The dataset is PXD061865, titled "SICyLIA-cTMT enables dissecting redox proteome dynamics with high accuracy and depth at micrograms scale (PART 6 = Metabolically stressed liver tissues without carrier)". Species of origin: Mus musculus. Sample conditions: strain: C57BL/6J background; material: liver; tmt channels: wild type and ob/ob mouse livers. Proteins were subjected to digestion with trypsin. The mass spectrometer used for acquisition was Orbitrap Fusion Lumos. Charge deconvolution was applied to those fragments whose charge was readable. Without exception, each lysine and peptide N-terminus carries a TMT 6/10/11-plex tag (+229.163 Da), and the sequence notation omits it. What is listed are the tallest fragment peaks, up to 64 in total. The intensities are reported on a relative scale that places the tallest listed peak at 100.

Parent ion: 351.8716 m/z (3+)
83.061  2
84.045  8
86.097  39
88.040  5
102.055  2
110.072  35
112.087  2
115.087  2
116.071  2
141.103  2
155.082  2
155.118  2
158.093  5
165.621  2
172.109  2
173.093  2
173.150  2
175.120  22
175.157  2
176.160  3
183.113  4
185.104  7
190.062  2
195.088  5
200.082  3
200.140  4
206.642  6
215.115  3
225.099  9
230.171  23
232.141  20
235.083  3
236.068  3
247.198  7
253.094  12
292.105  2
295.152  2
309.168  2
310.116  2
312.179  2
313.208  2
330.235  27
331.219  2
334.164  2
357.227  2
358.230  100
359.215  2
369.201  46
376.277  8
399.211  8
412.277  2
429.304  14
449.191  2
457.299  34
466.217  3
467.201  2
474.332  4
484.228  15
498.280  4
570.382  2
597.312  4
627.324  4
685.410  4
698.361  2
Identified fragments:
y1 +R	175.12
y2 +G	232.14
y3 +H	369.20
y3++	185.10
y4 +D	484.23
y5 +I	597.31
b1 +Q	358.23
b2 +V	457.30
b3 +I	570.38
b4 +D	685.41
y1-NH3	158.09
y2-NH3	215.12
y4-H2O	466.22
y4-NH3	467.20
a1	330.24
a2	429.30
int HG	195.09
int DH-CO	225.10
int DH	253.09
int DHG	310.12
imm. Q-NH3	84.05
imm. L/I	86.10
imm. D	88.04
imm. H	110.07
imm. R-NH3	112.09
tag ion	230.17
Suggested sequence: QVIDHGR 99%
Elemental formula: C42[13C]4H77N14[15N]O13
Error: -0.0 ppm
Explained intensity: 80%
Protein match: Choline dehydrogenase, mitochondrial (Chdh, Q8BJ64)
Protein positions: 408-414
Species: Mus musculus
Cleavage: one end was not made by the enzyme